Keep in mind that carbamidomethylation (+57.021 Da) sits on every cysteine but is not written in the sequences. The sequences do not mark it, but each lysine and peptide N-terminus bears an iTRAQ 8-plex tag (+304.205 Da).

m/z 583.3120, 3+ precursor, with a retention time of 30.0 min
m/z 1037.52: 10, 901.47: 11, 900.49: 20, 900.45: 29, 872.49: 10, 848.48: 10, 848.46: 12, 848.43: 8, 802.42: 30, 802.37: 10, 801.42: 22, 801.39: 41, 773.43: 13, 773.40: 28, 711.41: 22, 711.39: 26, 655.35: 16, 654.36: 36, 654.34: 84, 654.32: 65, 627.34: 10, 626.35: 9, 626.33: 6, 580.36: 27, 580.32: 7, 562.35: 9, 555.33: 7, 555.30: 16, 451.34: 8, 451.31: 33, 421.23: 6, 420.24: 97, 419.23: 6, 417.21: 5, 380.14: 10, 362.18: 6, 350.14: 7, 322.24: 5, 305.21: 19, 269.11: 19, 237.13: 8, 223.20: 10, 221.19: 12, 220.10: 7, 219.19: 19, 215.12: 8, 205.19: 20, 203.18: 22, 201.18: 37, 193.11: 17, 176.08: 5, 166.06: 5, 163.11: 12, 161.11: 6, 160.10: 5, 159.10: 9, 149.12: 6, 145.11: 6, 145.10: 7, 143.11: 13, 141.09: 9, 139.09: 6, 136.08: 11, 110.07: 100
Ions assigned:
451.31,y1 +K
580.36,y2 +E
711.41,y3 +M
848.46,y4 +H
420.24,b1 +D
654.34,b3 +YA
801.42,b4 +F
900.49,b5 +V
1037.52,b6 +H
562.35,y2-18
555.30,a2
626.35,a3
110.07,H immonium
305.21,whole tag
Proposed sequence: DYAFVHMEK
Probability: 0.99
Calculated monoisotopic mass: 1746.9225 Da
Error: -4.7 ppm
Share of listed intensity explained: 41%
Bonds covered: 7 of 8
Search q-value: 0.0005
Protein: RRM domain-containing protein (RBM14, A0ABI8ARP5)
Precursor neutral mass: 1746.914 Da
Stretches of unproven order: Y2-A3

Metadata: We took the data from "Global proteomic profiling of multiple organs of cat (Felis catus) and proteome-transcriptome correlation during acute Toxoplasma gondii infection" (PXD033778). Sample species: Felis catus. Sample details: time: 7 days post-infection. The protease here was trypsin. Instrument for these spectra: TripleTOF 5600.